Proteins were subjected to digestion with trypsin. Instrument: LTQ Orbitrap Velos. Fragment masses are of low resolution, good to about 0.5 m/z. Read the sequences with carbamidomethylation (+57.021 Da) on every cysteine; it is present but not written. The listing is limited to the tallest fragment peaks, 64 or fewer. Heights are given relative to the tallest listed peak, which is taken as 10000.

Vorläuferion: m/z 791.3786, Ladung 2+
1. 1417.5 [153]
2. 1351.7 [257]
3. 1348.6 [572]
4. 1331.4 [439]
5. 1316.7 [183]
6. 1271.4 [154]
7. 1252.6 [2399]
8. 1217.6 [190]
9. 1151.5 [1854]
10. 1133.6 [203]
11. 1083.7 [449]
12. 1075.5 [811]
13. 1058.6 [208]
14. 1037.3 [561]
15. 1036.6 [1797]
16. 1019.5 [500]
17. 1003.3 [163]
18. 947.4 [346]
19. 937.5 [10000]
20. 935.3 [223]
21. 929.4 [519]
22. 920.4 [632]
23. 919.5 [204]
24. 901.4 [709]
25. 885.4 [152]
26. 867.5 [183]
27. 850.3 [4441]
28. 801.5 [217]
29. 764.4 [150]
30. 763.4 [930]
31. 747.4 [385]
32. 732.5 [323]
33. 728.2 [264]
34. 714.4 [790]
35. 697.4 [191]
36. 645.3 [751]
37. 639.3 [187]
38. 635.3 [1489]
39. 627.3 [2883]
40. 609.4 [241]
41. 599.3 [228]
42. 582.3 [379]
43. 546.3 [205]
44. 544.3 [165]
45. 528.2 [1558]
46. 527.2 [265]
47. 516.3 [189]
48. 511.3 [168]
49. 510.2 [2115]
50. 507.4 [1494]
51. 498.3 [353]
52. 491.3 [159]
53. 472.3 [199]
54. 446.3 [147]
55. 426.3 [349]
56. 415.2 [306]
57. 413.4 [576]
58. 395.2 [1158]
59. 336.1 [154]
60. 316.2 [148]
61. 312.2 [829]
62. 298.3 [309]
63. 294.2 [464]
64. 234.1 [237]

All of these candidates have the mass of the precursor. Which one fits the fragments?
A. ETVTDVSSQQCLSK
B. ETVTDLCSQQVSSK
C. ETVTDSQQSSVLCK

The answer is A, ETVTDVSSQQCLSK. Series b and y, matched ions: 16 for A, 8 for B and 5 for C.

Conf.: 99%
Labelled peaks: y2 at 234.1, y4 at 507.4, y5 at 635.3, y6 at 763.4, y7 at 850.3, y8 at 937.5, y9 at 1036.6, y10 at 1151.5, y11 at 1252.6, y12 at 1351.7, b5 at 546.3, b6 at 645.3, b7 at 732.5, b9 at 947.4, b10 at 1075.5, b12 at 1348.6, y8-NH3 at 920.4, y9-NH3 at 1019.5, y10-H2O at 1133.6, b3-H2O at 312.2, b5-H2O at 528.2, b6-H2O at 627.3, b7-H2O at 714.4, b8-H2O at 801.5, b9-H2O at 929.4, b10-NH3 at 1058.6, y9-H2O^2 or y9-NH3^2 at 510.2, y6 iso1 at 764.4